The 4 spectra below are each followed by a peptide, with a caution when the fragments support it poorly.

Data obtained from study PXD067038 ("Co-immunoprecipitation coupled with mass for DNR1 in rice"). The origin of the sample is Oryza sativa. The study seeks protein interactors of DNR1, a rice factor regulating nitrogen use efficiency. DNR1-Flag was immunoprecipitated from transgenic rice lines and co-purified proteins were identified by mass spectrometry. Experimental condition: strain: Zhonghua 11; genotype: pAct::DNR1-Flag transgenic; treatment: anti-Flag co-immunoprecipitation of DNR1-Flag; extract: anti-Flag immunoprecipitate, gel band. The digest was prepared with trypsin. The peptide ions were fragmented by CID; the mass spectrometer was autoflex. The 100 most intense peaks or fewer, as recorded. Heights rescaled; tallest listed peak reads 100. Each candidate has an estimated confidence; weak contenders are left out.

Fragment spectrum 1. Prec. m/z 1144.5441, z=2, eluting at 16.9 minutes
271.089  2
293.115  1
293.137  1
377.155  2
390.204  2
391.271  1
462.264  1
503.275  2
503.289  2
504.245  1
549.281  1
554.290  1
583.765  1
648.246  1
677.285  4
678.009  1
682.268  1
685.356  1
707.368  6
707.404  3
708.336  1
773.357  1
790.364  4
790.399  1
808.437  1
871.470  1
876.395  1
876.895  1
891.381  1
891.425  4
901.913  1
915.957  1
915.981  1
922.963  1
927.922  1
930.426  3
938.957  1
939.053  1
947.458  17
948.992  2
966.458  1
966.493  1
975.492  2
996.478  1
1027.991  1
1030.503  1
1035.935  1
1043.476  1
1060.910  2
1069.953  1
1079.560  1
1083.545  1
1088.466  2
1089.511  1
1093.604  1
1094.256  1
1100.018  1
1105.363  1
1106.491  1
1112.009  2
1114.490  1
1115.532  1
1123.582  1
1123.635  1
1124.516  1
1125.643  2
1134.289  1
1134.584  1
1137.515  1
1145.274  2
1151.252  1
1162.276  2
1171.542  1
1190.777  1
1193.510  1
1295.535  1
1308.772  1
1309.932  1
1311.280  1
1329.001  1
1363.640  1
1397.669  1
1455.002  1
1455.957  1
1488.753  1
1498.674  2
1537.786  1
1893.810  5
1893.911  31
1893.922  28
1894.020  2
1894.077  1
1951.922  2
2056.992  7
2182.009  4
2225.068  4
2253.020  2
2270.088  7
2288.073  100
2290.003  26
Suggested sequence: (+57.02)-SSYPGQITGNM(+15.99)IC(+57.02)VGFLEGGK (confidence 70%)
Matched peaks: prec = 2288.073 | y(18) = 1893.922 | y(18)++ = 947.458 | y(19) = 2056.992 | y(7) = 707.368 | b(7) = 790.364 | b(8) = 891.425 | b(6) = 677.285 | b(9)-H2O = 930.426 | y(14) = 1498.674 | y(4) = 390.204 | y(5) = 503.289 | y(10) = 1079.560 | b(7)-NH3 = 773.357 | PGQITG internal = 554.290 | y(13) = 1397.669 | y(9) = 966.458 | y(18)-NH3++ = 938.957

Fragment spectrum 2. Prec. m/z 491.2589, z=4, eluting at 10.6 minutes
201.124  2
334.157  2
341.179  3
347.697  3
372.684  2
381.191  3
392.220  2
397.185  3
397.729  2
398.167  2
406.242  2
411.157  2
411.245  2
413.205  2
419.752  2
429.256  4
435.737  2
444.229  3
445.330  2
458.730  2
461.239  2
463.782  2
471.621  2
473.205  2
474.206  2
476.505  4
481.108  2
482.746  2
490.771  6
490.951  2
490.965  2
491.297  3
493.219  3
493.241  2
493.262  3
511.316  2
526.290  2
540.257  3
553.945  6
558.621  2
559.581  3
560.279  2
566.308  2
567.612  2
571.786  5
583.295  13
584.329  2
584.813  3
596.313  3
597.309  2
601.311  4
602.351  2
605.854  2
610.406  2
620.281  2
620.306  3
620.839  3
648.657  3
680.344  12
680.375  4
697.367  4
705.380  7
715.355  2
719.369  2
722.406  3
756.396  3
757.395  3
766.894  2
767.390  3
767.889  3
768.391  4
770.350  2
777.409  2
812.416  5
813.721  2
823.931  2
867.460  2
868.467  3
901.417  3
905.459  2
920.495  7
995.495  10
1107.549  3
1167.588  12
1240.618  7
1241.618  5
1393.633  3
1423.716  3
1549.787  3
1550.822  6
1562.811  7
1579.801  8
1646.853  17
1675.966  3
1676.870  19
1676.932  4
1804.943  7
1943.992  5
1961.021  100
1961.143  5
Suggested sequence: SARPPGRPFGSGPPGDRPR selected as M+1 (confidence 99%)
Molecular formula: C84H133N31O24; Cleavages seen: 10 of 18; From protein: Small ribosomal subunit protein eS10z (RPS10-1, P0DKK8); Residues: 94-112
Matched peaks: prec = 1961.021 | y(16) = 1646.853 | y(5)-NH3 = 583.295 | b(12) = 1167.588 | y(6)-NH3 = 680.344 | y(10) = 995.495 | b(7)-NH3 = 705.380 | y(11)++ = 571.786 | b(16)++ iso2 = 768.391 | y(6) = 697.367 | b(7) = 722.406 | b(16)++ iso1 = 767.889 | y(12)++ = 620.306 | b(16)++ = 767.390 | b(18)+++ = 596.313 | y(15) = 1549.787 | y(3)-NH3 = 411.245 | y(9)-NH3++ = 461.239 | y(15)-NH3++ = 766.894 | y(7)-NH3 = 777.409 | b(6) = 566.308 | y(16)++ = 823.931

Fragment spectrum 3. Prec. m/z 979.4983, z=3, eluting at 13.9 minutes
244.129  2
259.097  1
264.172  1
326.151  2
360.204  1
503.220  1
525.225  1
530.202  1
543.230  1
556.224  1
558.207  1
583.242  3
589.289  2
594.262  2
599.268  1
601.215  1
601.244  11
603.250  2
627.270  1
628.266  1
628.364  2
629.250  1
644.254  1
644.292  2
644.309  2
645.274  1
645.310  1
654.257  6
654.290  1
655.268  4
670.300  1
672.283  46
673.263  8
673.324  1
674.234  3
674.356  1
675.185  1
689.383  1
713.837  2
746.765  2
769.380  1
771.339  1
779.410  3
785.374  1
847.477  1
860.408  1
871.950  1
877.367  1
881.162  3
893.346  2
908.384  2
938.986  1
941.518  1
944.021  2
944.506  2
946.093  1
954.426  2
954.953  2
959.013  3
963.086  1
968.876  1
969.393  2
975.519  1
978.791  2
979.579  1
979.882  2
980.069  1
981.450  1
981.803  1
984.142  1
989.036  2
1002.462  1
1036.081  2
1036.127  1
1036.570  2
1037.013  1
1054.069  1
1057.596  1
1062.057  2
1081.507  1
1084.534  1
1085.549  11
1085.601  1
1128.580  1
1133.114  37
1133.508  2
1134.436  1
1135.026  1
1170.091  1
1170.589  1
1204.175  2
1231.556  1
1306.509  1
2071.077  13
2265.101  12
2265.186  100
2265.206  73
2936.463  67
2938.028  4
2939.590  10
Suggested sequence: no confident match

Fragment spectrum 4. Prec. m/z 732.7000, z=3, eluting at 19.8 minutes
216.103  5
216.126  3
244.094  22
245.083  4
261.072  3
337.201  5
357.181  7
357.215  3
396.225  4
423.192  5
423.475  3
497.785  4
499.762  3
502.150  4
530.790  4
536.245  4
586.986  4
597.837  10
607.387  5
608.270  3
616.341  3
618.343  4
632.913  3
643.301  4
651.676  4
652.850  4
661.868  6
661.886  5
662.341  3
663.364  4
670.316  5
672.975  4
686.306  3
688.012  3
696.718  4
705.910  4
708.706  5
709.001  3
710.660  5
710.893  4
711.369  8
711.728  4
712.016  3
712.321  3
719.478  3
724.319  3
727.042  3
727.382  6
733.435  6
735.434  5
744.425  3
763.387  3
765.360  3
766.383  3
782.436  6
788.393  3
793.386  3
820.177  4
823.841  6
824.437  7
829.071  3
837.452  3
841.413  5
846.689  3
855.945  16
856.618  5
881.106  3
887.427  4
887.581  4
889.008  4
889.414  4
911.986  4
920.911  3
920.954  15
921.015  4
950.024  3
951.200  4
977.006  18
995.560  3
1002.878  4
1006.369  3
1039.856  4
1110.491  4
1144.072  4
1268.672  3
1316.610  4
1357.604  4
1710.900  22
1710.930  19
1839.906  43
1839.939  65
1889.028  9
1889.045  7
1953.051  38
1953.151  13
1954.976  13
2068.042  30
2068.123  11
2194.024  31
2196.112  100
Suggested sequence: (+57.02)-ADLEM(+15.99)QIESLKEELAYLK (confidence 30%)
Matched peaks: prec = 2196.112 | y(15) = 1839.939 | y(16) = 1953.051 | y(17) = 2068.042 | y(14) = 1710.900 | b(2) = 244.094 | y(16)++ = 977.006 | y(14)++ = 855.945 | y(16)-CH4SO = 1889.028 | b(3) = 357.181 | y(13)++ = 782.436 | prec-NH3+++ iso1 = 727.382 | y(11)++ = 661.868 | y(5) = 607.387 | y(11)-H2O++ = 652.850 | y(16)+++ = 651.676 | b(15)++ = 887.427 | prec-NH3+++ = 727.042